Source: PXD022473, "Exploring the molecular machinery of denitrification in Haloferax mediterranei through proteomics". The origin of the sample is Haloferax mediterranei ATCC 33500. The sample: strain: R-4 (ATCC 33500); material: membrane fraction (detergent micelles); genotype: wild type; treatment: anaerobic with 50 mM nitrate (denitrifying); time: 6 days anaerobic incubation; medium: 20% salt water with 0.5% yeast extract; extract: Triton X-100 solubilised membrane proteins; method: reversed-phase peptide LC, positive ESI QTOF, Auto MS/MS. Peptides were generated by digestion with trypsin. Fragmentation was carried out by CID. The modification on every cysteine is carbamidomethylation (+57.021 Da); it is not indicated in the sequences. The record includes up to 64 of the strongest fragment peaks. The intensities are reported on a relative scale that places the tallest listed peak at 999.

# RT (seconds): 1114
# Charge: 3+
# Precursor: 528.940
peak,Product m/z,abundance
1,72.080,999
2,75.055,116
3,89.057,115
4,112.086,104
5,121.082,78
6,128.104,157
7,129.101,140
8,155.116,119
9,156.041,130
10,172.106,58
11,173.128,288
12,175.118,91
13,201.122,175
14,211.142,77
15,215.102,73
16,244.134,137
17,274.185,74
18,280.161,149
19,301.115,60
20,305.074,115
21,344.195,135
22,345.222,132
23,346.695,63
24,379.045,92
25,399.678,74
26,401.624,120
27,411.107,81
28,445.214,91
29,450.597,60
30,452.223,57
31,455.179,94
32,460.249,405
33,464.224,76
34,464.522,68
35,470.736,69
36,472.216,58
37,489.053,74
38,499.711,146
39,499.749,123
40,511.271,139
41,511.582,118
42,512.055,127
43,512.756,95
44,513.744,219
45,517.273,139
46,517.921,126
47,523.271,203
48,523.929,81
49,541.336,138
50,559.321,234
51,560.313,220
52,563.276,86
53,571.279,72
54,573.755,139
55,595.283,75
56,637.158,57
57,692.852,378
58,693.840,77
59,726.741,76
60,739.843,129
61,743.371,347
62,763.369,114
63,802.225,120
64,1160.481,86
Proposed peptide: VTSRPGQDGQVN[+0.9840]AVR, 99%
Calculated monoisotopic mass: 1583.8016 Da
Backbone bonds with an ion: 9 of 14
From protein: Small ribosomal subunit protein eS8 (rps8A, I3R757)
Residues: 107-121
Protein's organism: Haloferax mediterranei
Precursor neutral mass: 1583.798 Da
Labelled peaks: {"72.08": "imm(V)", "460.25": "y4", "692.85": "y13^2", "743.37": "y14^2", "173.13": "a2", "559.32": "y5", "513.74": "b10^2", "523.27": "prec-NH3^3", "201.12": "b2", "280.16": "y5^2", "344.20": "y6^2", "345.22": "y3", "112.09": "imm(R-NH3)", "175.12": "y1", "563.28": "b11^2", "274.19": "y2", "215.10": "int. VN[+0.9840]", "571.28": "y11^2", "301.12": "int. GQD"}